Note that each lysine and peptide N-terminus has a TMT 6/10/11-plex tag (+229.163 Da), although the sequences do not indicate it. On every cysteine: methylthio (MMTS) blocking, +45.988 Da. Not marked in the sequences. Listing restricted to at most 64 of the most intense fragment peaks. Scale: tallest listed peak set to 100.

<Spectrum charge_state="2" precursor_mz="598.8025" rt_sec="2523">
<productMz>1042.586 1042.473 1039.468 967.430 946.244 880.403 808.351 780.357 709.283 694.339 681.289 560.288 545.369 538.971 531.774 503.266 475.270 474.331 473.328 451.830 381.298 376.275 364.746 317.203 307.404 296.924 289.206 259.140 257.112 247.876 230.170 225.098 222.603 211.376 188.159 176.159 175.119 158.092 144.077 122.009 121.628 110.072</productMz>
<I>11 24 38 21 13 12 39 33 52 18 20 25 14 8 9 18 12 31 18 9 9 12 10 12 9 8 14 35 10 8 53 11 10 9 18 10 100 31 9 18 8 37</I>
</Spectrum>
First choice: SGEGCVITR (98%)
Formula: C45[13C]4H86N13[15N]O16S2
Monoisotopic mass: 1195.5892 Da
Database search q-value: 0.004
Protein: Acid ceramidase (ASAH1, A0A5F9DLS3)
Location: 289-297
Organism: Oryctolagus cuniculus
Neutral mass: 1195.590 Da
Order taken from the database: G2-E3, I7-T8
Fragment assignments: y1 = 175.12, cleaved tag = 230.17, b5 = 709.28, b6 = 808.35, y2-NH3 = 259.14, a6 = 780.36, y1-NH3 = 158.09, b4 = 560.29, a5 = 681.29, b3 = 503.27, y6 = 694.34, a1 = 289.21, y8 = 880.40, b1 = 317.20, a3 = 475.27

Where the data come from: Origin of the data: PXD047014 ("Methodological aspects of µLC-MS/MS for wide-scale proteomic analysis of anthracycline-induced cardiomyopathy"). The origin of the sample is Oryctolagus cuniculus. enzyme=trypsin. Data were collected with HCD fragmentation on Q Exactive.